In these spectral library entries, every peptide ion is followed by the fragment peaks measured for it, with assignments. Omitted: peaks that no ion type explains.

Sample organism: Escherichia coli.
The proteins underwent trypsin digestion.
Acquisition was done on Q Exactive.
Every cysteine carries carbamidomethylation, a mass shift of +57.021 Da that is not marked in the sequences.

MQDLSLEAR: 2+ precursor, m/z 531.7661
84.045 4 immonium E-H2O
86.097 19 immonium L/I
101.071 4 immonium Q
104.053 100 immonium M
158.091 1 y1-NH3
175.119 10 y1
201.123 4 int LS
243.080 12 b2-NH3
244.092 6 int QD
246.156 14 y2
260.106 13 b2
358.107 3 b3-NH3
375.132 8 b3
375.200 4 y3
488.282 5 y4
575.314 17 y5
688.397 13 y6
803.424 34 y7
914.454 5 y8-NH3
931.486 4 y8
Est. probability: 0.99

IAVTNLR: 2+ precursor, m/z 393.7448
72.081 14 immonium V
86.097 100 immonium L/I
157.133 21 a2
175.119 6 y1
185.128 17 b2
402.245 2 y3
503.292 8 y4
602.361 14 y5
673.398 8 y6
Est. probability: 0.99

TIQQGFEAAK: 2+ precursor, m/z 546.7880
84.045 12 immonium E-H2O
84.081 7 immonium K-NH3
86.097 21 immonium L/I
101.071 30 immonium Q
120.081 8 immonium F
129.102 9 y1-H2O
130.086 4 y1-NH3
147.113 11 y1
177.103 1 int GF-CO
187.144 100 a2
201.123 1 y2-NH3
205.097 2 int GF
215.139 13 b2
218.150 7 y2
242.149 2 int IQ
257.124 4 int QQ
277.117 2 int FE
289.187 9 y3
334.139 2 int GFE
343.198 3 b3
400.218 1 y4-H2O
405.175 2 int GFEA
418.229 6 y4
430.717 2 y8-H2O 2+
565.301 2 y5
622.319 13 y6
733.349 5 y7-NH3
750.378 4 y7
860.424 3 y8-H2O
861.410 11 y8-NH3
878.435 7 y8
Est. probability: 0.99